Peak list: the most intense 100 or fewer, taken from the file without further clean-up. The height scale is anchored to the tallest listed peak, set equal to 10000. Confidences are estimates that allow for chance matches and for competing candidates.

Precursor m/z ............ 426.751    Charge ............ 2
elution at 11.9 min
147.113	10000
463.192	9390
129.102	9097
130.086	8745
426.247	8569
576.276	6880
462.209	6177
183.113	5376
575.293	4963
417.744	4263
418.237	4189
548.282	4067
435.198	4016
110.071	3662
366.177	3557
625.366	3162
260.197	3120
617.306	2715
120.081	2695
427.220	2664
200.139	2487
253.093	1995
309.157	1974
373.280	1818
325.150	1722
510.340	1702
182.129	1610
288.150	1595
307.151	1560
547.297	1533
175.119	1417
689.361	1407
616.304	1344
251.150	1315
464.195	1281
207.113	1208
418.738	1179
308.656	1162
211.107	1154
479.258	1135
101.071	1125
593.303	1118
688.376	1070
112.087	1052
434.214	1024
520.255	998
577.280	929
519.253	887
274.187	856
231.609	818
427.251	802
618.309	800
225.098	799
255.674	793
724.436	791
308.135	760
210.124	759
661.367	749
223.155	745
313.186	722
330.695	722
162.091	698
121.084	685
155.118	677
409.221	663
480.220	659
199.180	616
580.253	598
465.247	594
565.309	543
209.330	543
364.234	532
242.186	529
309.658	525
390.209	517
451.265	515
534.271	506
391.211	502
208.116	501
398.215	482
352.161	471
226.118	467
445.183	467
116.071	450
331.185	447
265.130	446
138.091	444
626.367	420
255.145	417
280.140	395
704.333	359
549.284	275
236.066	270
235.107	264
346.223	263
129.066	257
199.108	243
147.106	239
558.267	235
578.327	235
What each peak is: {"147.113": "y1 +K", "260.197": "y2 +I", "373.280": "y3 +L", "510.340": "y4 +H", "255.674": "y4^2", "625.366": "y5 +D", "313.186": "y5^2", "724.436": "y6 +V", "480.220": "b4", "593.303": "b5 +L", "129.102": "y1-18", "130.086": "y1-17", "242.186": "y2-18", "210.124": "b2-18", "211.107": "b2-17", "325.150": "b3-18", "462.209": "b4-18", "463.192": "b4-17", "231.609": "b4-18^2", "575.293": "b5-18", "576.276": "b5-17", "288.150": "b5-18^2", "688.376": "b6-18", "689.361": "b6-17", "101.071": "a1", "200.139": "a2", "565.309": "a5", "417.744": "prec-18^2", "418.237": "prec-17^2", "223.155": "internal-HL-28", "225.098": "internal-DH-28", "251.150": "internal-HL", "253.093": "internal-DH", "352.161": "internal-VDH", "364.234": "internal-HLI", "366.177": "internal-DHL", "465.247": "internal-VDHL", "479.258": "internal-DHLI", "110.071": "H immonium", "418.738": "prec-17^2 M+1", "464.195": "b4-17 M+1", "577.280": "b5-17 M+1", "626.367": "y5 M+1"}
Plausible peptides: {"QVDHLIK": "99%"}
Calculated mass: 851.4865 Da
Bonds covered: 6 of 6
Source protein: FAST kinase domain-containing protein 4 (TBRG4, Q969Z0)
Residues: 71-77
Organism: Homo sapiens
Residues the ladder does not order: none

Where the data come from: Sampled organism(s): Homo sapiens. Sample details: material: right atrium biopsy; clinical group: mitral valve regurgitation; fraction: 1. The proteins underwent trypsin digestion. Precursors were fragmented using HCD; instrument: Q Exactive.